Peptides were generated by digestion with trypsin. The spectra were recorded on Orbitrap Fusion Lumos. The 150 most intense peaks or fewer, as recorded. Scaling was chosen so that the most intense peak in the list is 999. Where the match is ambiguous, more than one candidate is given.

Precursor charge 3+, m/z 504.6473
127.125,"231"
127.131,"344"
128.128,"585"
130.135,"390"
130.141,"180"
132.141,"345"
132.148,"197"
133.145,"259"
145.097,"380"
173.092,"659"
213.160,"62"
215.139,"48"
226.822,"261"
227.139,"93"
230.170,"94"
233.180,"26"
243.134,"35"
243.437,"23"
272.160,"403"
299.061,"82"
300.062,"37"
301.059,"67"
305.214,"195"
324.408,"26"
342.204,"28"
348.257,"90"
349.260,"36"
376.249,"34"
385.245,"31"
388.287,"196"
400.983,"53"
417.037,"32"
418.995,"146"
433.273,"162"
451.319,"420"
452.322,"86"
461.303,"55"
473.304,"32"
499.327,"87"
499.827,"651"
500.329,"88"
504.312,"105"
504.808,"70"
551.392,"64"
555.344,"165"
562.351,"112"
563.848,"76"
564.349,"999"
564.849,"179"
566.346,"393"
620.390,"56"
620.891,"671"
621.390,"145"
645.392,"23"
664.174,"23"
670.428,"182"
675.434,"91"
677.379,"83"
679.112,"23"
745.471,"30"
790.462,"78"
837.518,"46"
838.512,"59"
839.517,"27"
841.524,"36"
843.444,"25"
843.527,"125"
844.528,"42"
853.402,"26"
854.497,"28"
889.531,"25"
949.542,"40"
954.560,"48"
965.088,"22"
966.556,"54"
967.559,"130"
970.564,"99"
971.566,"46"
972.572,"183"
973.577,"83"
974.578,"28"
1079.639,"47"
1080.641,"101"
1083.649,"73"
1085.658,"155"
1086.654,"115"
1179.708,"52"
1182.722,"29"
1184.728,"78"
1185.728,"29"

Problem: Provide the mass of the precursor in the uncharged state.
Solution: 1510.920 Da, the result of (m/z minus 1.00728) times 3.

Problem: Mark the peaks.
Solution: y1+ 451.319 | y2+ 566.346 | y3++ 499.827 | y4++ 564.349 | y5++ 620.891 | y6++ 670.428 | b2+ 173.092 | b3+ 272.160 | b4+ 385.245 | y4-H2O++ 555.344 | a2+ 145.097 | int. VI 213.160 | int. IE-CO 215.139 | int. IE 243.134 | int. VIE 342.204 | int. EK(tmtpro) 562.351 | int. IEK(tmtpro) 675.434 | int. EK(tmtpro)D 677.379 | int. IEK(tmtpro)D 790.462 | cleaved tag 305.214 | reporter ion 127.125 | reporter ion 127.131 | reporter ion 128.128 | reporter ion 130.135 | reporter ion 130.141 | reporter ion 132.141 | reporter ion 132.148 | reporter ion 133.145 | y1+ isotope 452.322 | y3++ isotope 500.329 | y4++ isotope 564.849 | y5++ isotope 621.390

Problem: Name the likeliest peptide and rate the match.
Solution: TAVIEK(tmtpro)DK(tmtpro) (firm)